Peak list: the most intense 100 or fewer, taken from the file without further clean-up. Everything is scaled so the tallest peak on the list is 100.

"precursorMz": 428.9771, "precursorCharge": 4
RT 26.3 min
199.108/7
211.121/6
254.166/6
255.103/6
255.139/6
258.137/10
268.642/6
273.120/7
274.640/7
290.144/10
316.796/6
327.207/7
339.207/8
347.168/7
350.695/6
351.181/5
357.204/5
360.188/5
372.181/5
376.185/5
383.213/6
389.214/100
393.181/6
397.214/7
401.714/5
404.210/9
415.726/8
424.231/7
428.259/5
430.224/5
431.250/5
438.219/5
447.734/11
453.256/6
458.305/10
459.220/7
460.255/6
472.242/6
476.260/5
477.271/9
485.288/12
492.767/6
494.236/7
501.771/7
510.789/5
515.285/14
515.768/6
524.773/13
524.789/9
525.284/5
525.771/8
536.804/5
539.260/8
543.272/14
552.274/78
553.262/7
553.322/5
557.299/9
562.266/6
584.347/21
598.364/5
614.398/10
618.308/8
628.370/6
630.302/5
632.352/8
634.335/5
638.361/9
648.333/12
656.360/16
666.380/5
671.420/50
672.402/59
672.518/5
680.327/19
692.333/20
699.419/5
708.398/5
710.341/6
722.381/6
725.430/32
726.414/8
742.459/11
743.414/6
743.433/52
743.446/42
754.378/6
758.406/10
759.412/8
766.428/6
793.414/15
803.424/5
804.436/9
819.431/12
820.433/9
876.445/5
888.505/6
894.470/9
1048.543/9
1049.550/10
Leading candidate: LDKDAIHTPGIYVDR
Probability: 99%
Modifications: none
Monoisotopic mass: 1711.8893 Da
Explained intensity: 35%
Bond coverage: 10 of 14
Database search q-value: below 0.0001
Source protein: Succinyl-CoA:3-ketoacid-coenzyme A transferase subunit A (CCNA_00206, A0A0H3C5D7)
Organism: Caulobacter vibrioides
Neutral mass: 1711.879 Da
Stretches of unproven order: L1-D4, D14-R15
Peak identities:
  290.144 y2+
  389.214 y3+
  552.274 y4+
  722.381 y6+
  819.431 y7+
  472.242 b4+
  543.272 b5+
  656.360 b6+
  793.414 b7+
  397.214 b7++
  894.470 b8+
  447.734 b8++
  1048.543 b10+
  524.773 b10++
  273.120 y2-NH3+
  372.181 y3-NH3+
  648.333 y5-NH3+
  401.714 y7-NH3++
  339.207 b3-H2O+
  638.361 b6-H2O+
  876.445 b8-H2O+
  515.768 b10-H2O++
  515.285 a5+
  820.433 y7+ 13C
  1049.550 b10+ 13C

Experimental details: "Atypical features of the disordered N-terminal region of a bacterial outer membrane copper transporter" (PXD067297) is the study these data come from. The sample is from Caulobacter vibrioides NA1000. Recorded for this sample: strain: NA1000; medium: PYE. Enzymatic digestion was performed using trypsin. Measurements were performed with timsTOF Pro as the instrument.